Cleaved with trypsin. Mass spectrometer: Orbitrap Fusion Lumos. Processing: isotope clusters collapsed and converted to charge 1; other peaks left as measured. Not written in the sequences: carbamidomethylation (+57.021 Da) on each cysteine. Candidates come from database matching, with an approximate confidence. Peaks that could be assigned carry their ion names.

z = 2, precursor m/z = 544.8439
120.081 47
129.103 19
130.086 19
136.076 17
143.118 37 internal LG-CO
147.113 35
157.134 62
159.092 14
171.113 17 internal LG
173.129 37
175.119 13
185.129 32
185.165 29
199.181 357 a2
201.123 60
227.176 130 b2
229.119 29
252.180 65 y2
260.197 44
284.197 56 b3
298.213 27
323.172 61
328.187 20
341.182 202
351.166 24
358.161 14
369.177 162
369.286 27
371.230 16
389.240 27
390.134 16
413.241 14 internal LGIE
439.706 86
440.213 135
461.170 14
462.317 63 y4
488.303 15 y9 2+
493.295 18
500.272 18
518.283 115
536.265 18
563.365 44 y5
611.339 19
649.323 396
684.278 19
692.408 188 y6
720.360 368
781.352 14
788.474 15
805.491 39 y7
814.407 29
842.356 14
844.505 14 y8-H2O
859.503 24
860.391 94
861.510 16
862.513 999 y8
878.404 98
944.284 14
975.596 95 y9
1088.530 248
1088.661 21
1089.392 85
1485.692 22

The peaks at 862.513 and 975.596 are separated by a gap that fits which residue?
They sit 113.083 apart, and that matches leucine or isoleucine (L/I) (residue mass 113.084).

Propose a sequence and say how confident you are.
LLGIETPLPK[Label:13C(6)15N(2)] (99%)

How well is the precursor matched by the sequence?
The error is 0.0 ppm relative to the theoretical m/z of 544.8439.

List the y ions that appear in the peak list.
y2, y4, y5, y6, y7, y8 and y9.

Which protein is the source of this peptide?
Intercellular adhesion molecule 1 (ICAM1, P05362), residues 57 to 66.